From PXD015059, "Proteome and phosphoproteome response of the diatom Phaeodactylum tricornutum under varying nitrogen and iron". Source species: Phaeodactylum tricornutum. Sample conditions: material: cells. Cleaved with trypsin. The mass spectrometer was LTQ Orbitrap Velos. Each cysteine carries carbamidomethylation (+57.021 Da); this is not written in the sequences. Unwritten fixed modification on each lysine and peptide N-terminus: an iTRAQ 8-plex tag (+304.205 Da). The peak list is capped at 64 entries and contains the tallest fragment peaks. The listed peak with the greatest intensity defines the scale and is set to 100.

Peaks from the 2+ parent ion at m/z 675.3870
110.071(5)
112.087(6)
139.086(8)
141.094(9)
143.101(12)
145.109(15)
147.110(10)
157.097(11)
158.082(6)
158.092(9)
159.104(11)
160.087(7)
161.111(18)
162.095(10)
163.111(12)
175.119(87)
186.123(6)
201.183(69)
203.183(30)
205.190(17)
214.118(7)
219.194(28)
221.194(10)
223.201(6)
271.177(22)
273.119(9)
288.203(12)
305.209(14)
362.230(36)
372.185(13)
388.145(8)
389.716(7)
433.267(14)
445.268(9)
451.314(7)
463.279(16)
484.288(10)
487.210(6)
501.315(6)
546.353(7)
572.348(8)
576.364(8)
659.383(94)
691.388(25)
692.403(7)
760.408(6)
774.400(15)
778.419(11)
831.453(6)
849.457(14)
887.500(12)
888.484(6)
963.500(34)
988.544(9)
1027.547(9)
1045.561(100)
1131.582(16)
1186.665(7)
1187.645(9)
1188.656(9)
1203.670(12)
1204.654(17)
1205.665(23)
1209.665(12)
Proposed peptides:
1. GTIDSANVIR	99%
Elemental formula: C50[13C]7H100N17[15N]O19; Calculated monoisotopic mass: 1348.7617 Da; Precursor mass error: -1.7 ppm; Matched intensity: 57%; Bond coverage: 9 of 9; Source protein: Uncharacterized protein (PHATR_44192, B5Y5M8); Measured neutral mass: 1348.759 Da; Stretches of unproven order: none
Ions assigned:
| m/z | ion |
|---|---|
| 112.087 | imm. R-NH3 |
| 158.092 | y1-NH3 |
| 175.119 | y1 |
| 186.123 | internal NV-CO |
| 214.118 | internal NV |
| 271.177 | y2-NH3 |
| 273.119 | internal SAN |
| 288.203 | y2 |
| 305.209 | cleaved tag |
| 362.230 | b1 |
| 372.185 | internal SANV |
| 388.145 | internal DSAN |
| 445.268 | b2-H2O |
| 463.279 | b2 |
| 484.288 | y4-NH3 |
| 501.315 | y4 |
| 572.348 | y5 |
| 576.364 | b3 |
| 659.383 | y6 |
| 691.388 | b4 |
| 760.408 | b5-H2O |
| 774.400 | y7 |
| 778.419 | b5 |
| 831.453 | b6-H2O |
| 849.457 | b6 |
| 887.500 | y8 |
| 963.500 | b7 |
| 988.544 | y9 |
| 1045.561 | b8-NH3 |